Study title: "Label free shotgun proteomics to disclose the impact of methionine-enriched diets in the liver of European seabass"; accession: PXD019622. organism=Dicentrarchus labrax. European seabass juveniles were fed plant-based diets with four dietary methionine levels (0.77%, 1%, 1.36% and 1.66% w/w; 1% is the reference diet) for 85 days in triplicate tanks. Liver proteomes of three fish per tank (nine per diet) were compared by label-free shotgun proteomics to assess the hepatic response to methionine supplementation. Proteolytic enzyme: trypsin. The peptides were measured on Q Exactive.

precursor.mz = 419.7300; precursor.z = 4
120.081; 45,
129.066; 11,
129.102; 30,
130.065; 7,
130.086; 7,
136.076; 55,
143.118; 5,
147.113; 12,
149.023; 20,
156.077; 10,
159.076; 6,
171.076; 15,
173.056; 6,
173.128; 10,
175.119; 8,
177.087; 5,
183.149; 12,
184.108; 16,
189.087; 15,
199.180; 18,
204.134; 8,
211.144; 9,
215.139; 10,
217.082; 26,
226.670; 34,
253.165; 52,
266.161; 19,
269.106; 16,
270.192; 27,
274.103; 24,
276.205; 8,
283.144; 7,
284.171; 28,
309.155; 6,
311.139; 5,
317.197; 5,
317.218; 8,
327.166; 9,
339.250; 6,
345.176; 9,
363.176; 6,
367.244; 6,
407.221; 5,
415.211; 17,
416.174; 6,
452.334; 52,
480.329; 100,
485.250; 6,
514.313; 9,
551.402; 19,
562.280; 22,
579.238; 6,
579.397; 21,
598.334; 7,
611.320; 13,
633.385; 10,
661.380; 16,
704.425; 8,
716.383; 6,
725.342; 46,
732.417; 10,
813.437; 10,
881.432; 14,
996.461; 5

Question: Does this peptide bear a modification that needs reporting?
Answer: Modifications to report: none.

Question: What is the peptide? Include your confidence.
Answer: LRPLVTDGVYFMHK (0.99)

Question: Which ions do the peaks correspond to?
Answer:
120.081,immonium F
129.102,y1-H2O
130.086,y1-NH3
136.076,immonium Y
147.113,y1
173.056,internal DG
175.119,b3-H2O++
183.149,internal PL-CO
189.087,internal TD-CO
211.144,internal PL
217.082,internal TD
253.165,b2-NH3
266.161,y2-H2O
269.106,internal MH
270.192,b2
274.103,internal TDG
283.144,internal YF-CO
284.171,y2
311.139,internal YF
339.250,a3
363.176,y5++
367.244,b3
415.211,y3
416.174,internal FMH
452.334,a4
480.329,b4
551.402,a5
562.280,y4
579.238,internal YFMH
579.397,b5
725.342,y5
881.432,y7
996.461,y8

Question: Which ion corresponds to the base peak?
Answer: You are looking at b4 at m/z 480.329, which corresponds to the first 4 residues (LRPL), charge 1+.

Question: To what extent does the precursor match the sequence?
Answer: Calculation gives m/z 419.7302, hence an error of -0.4 ppm.